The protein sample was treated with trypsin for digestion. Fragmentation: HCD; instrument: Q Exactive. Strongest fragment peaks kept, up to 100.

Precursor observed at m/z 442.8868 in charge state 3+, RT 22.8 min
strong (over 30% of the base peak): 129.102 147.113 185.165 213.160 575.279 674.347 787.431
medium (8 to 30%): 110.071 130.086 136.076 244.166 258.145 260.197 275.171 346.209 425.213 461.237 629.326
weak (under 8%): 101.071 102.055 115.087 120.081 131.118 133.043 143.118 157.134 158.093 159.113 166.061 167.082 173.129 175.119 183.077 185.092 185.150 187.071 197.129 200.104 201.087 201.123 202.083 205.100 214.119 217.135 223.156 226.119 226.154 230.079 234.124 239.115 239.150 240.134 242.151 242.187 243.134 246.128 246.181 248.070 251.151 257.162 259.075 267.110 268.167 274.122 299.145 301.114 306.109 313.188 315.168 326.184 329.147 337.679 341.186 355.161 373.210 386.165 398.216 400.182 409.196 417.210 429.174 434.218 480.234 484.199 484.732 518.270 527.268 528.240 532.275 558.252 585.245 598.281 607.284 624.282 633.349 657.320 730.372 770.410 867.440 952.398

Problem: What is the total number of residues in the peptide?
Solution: 12 amino acid residues.

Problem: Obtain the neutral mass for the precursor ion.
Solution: 1325.639 Da = 3 × (m/z − 1.00728).

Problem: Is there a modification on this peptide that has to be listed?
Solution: Yes; carbamidomethylation on C2.

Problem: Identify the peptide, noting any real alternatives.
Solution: IC[Carbamidomethyl]SVHTPSSNPK (99%)

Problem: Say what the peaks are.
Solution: imm H = 110.071; y1-H2O = 129.102; y1-NH3 = 130.086; imm C(cam) = 133.043; y1 = 147.113; y4-H2O(2+) = 214.119; y2-H2O = 226.154; y2 = 244.166; a2 = 246.128; b2 = 274.122; b5(2+) = 299.145; y6(2+) = 315.168; y3-NH3 = 341.186; int PSSN = 386.165; y8-H2O(2+) = 425.213; y8(2+) = 434.218; int C[Carbamidomethyl]SVH = 484.199; y10-H2O(2+) = 518.270; y10(2+) = 527.268; y5 = 532.275; y11-H2O(2+) = 598.281; y11(2+) = 607.284; y6 = 629.326; y7 = 730.372; y8 = 867.440

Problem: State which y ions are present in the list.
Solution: y1, y2, y5, y6, y7, y8, y10 and y11.

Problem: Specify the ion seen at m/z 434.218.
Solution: The signal at m/z 434.218 is annotated y8(2+): the last 8 residues (HTPSSNPK), charge 2+.

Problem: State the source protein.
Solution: Disintegrin and metalloproteinase domain-containing protein 10 (ADAM10, O14672, Homo sapiens), residues 698 to 709; it is shared, with other genes numbering 1.

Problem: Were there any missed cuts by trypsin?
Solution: It has none.